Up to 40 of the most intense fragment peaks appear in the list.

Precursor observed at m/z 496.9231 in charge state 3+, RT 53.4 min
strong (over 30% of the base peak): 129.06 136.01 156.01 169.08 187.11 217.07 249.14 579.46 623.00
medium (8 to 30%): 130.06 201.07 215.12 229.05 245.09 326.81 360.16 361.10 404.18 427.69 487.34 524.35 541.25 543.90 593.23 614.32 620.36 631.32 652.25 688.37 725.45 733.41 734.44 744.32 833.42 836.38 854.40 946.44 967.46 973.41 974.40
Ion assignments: 156.01: y1 | 631.32: y5 | 744.32: y6 | 249.14: y6³⁺ | 973.41: y8 | 487.34: y8²⁺ | 543.90: y9²⁺ | 579.46: y10²⁺ | 623.00: y11²⁺ | 688.37: y12²⁺ | 245.09: b2 | 854.40: y7-H2O | 427.69: y7-H2O²⁺ | 217.07: a2 | 593.23: b11-NH3²⁺ or b11-H2O²⁺ | 974.40: y8+i
Putative peptide: LMSALTQLKESMH
P(correct): 99%
Also possible: none
Elemental formula: C63H109N17O20S2; Monoisotopic mass: 1487.7476 Da; Mass error: -0.1 ppm; Intensity explained: 42%; Bonds covered: 8 of 12; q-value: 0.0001; Residues whose order the peaks leave open: T6-Q7, K9-M12

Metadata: The origin of the sample is Mus musculus. Proteins were proteolysed with trypsin. Spectra from Orbitrap Fusion, fragmentation method HCD. Fragment tolerance: 0.5 m/z.